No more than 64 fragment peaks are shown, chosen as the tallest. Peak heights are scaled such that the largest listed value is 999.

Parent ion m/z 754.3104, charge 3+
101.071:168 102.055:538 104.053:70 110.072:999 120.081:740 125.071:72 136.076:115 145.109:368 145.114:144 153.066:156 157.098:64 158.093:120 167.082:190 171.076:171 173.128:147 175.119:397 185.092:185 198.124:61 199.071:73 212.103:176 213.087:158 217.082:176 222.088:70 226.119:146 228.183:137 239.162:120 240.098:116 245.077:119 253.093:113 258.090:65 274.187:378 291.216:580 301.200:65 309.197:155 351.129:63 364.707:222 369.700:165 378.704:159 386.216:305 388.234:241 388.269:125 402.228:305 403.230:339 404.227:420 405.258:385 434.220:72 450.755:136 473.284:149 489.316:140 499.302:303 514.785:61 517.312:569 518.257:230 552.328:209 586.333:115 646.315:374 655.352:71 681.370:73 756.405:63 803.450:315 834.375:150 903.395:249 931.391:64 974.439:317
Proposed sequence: [iTRAQ4plex]-SATLSS[Phospho]TESTAS[Phospho]GMQDEVR, 0.40; else [iTRAQ4plex]-SATLS[Phospho]STESTAS[Phospho]GMQDEVR, 0.35; else [iTRAQ4plex]-SATLSST[Phospho]ESTAS[Phospho]GMQDEVR, 0.10; else [iTRAQ4plex]-SATLSSTES[Phospho]TAS[Phospho]GMQDEVR, 0.05
The peaks do not settle the modification site.
Peak identities (top candidate): 175.119 [y(1)]; 274.187 [y(2)]; 403.230 [y(3)]; 518.257 [y(4)]; 646.315 [y(5)]; 834.375 [y(7)]; 404.227 [b(3)]; 517.312 [b(4)]; 158.093 [y(1)-NH3]; 903.395 [y(8)-H3PO4]; 974.439 [y(9)-H3PO4]; 386.216 [b(3)-H2O]; 499.302 [b(4)-H2O]; 586.333 [b(5)-H2O]; 489.316 [a(4)]; 101.071 [imm. Q]; 102.055 [imm. E]; 104.053 [imm. M]; 145.109 [intact tag]

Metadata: Taxon: Mus musculus. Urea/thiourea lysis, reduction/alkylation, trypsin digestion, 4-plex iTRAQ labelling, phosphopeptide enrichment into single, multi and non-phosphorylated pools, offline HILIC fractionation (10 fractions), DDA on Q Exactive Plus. Experimental condition: material: primary astrocytes; extract: singly phosphorylated peptides; fraction: 2. Proteolytic enzyme: trypsin.